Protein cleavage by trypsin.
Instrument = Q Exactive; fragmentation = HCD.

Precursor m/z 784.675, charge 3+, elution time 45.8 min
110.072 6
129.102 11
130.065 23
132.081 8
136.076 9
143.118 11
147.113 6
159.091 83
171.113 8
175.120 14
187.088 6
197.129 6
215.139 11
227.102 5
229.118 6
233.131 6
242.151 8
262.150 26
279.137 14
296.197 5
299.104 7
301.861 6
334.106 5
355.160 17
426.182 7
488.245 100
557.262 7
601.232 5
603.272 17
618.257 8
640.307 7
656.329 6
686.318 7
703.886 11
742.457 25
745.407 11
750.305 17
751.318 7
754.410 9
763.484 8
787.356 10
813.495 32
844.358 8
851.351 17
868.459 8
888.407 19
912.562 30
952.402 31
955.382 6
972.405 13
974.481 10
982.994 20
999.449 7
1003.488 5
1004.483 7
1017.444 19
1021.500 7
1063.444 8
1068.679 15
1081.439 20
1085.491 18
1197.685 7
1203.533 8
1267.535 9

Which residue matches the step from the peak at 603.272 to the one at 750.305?
Observed 147.033, residue mass 147.035, matched to methionine (M) with oxidation.

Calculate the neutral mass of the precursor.
2351.003 Da, calculated as (m/z − 1.00728) × 3.

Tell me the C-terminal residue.
That is arginine (R).

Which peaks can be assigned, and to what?
y1 (175.120) | y2 (262.150) | y4 (488.245) | y5 (603.272) | y6 (750.305) | y7 (851.351) | y7²⁺ (426.182) | y8 (952.402) | y9 (1081.439) | y10 (1267.535) | b2 (171.113) | b6 (618.257) | b8 (844.358) | b9 (972.405) | b10 (1085.491) | y7-CH4SO (787.356) | y8-CH4SO (888.407) | y9-CH4SO (1017.444) | y9-H2O (1063.444) | y10-CH4SO (1203.533) | b6-NH3 (601.232) | b9-NH3 (955.382) | b10-CH4SO (1021.500) | a2 (143.118) | int. PE (227.102) | int. QL (242.151) | int. GEM[Oxidation] (334.106) | int. PEQ (355.160) | imm(W) (159.091)

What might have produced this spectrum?
- GLGEM[Oxidation]NPEQLWETTM[Oxidation]DPESR, probability 99%

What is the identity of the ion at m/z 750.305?
mz=750.305; ion=y6; description=the last 6 residues (MDPESR), charge 1+

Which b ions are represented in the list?
b2, b6, b8, b9 and b10.

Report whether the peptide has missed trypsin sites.
There are none.